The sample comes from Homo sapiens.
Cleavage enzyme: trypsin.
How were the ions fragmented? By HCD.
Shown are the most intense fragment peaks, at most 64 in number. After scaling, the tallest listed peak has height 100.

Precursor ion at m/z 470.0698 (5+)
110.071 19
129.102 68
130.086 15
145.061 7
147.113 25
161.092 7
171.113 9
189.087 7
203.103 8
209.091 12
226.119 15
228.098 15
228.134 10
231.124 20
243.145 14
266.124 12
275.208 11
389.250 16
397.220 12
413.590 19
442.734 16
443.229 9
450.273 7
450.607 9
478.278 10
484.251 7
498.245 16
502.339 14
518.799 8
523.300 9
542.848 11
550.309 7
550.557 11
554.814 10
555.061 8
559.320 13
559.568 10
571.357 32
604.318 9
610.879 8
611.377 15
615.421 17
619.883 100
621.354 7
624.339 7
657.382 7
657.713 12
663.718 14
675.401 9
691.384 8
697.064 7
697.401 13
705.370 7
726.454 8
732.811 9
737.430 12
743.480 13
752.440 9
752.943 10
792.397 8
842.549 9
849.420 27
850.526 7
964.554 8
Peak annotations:
mz,ion
147.113,y1
275.208,y2
389.250,y3
502.339,y4
615.421,y5
743.480,y6
842.549,y7
542.848,y10²⁺
571.357,y11²⁺
619.883,y12²⁺
413.590,y12³⁺
752.440,y14²⁺
697.064,y19³⁺
171.113,b2
691.384,b20³⁺
129.102,y1-H2O
130.086,y1-NH3
726.454,y6-NH3
611.377,y12-NH3²⁺
675.401,y13-NH3²⁺
145.061,GS internal
161.092,ST-CO internal
189.087,ST internal
226.119,QP internal
228.134,NL internal
243.145,NK internal
266.124,HQ internal
397.220,PGGGK internal
110.071,H immonium
697.401,y19³⁺ iso1
752.943,y14²⁺ iso1
Sequences that fit:
  IGSTENLKHQPGGGKVQIINKK - very high, 99%
Mods: none
Molecular formula: C102H176N32O31
Calculated mass: 2345.3179 Da
Mass error: -2.3 ppm
Explained intensity: 61%
Bonds covered: 13 of 21
Protein match: Microtubule-associated protein tau (MAPT, P10636)
Position in protein: 577-598
Organism: Homo sapiens
Precursor neutral mass: 2345.313 Da
Residues whose order the peaks leave open: I1-G2, T4-K8, H9-Q10, G13-K15